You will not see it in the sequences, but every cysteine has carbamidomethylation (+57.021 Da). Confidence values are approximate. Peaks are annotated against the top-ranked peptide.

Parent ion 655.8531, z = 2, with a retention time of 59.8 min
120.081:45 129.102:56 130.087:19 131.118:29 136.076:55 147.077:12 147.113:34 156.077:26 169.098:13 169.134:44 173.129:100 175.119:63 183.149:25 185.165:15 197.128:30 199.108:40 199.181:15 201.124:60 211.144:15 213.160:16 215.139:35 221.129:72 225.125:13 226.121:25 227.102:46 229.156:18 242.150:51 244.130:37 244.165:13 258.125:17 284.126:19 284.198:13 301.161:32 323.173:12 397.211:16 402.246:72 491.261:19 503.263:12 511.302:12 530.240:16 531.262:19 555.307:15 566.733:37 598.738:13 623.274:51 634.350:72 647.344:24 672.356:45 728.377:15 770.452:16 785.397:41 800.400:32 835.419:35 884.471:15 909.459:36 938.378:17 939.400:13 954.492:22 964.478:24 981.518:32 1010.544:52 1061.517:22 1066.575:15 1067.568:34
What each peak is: 175.119 -> y(1)+ | 301.161 -> b(2)+ | 402.246 -> y(4)+ | 511.302 -> b(4)+ | 647.344 -> precursor-NH3++ | 800.400 -> y(7)+ | 909.459 -> b(7)+ | 1010.544 -> y(9)+
Call: (carb)-TRPIPWDGAVR (35%)

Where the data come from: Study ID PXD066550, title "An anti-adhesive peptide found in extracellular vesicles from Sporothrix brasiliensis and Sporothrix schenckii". Sample source (organism): Sporothrix sp. Protease for the digest: trypsin. Spectra from Orbitrap Exploris 480, fragmentation method HCD.